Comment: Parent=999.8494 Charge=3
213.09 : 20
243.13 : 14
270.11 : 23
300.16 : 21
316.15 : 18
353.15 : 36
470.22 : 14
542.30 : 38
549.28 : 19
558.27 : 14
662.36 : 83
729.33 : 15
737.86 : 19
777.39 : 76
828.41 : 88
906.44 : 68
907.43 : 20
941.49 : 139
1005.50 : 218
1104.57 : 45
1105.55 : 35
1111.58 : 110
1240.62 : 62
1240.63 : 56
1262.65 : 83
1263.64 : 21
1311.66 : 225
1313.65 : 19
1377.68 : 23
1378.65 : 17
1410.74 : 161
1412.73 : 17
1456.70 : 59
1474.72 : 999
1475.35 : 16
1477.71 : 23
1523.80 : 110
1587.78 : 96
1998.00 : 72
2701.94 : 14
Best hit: YGSLHGNVLGLEAVLPDGTVVEDLC(cam)TLR (0.99)
PTMs: carbamidomethylation on C25
Formula: C131H213N35O43S
Precursor mass error: -0.5 ppm
Measured neutral mass: 2996.526 Da
Peak annotations:
213.09 : 20 int(PD)
243.13 : 14 int(LE)
270.11 : 23 int(PDG)
300.16 : 21 int(GLE)
316.15 : 18 unknown
353.15 : 36 unknown
470.22 : 14 int(PDGTV)
542.30 : 38 unknown
549.28 : 19 y4
558.27 : 14 b5
662.36 : 83 y5
729.33 : 15 b7
737.86 : 19 y13(2+)
777.39 : 76 y6
828.41 : 88 b8
906.44 : 68 y7
907.43 : 20 unknown
941.49 : 139 b9
1005.50 : 218 y8
1104.57 : 45 y9
1105.55 : 35 unknown
1111.58 : 110 b11
1240.62 : 62 unknown
1240.63 : 56 b12
1262.65 : 83 y11
1263.64 : 21 unknown
1311.66 : 225 b13
1313.65 : 19 unknown
1377.68 : 23 y12
1378.65 : 17 unknown
1410.74 : 161 b14
1412.73 : 17 unknown
1456.70 : 59 y13-H2O
1474.72 : 999 y13
1475.35 : 16 unknown
1477.71 : 23 unknown
1523.80 : 110 b15
1587.78 : 96 y14
1998.00 : 72 unknown
2701.94 : 14 unknown

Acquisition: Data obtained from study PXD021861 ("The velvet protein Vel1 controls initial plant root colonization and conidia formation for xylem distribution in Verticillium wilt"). The sample was prepared from Verticillium dahliae JR2. Sample details: strain: JR2; material: mycelium; medium: potato dextrose medium; time: 72 h growth; extract: GFP-Trap affinity pull-down. The protease here was trypsin. Spectra were acquired on Q Exactive HF. The peak lists were processed by MaxQuant, which moves fragments of known charge to their 1+ m/z.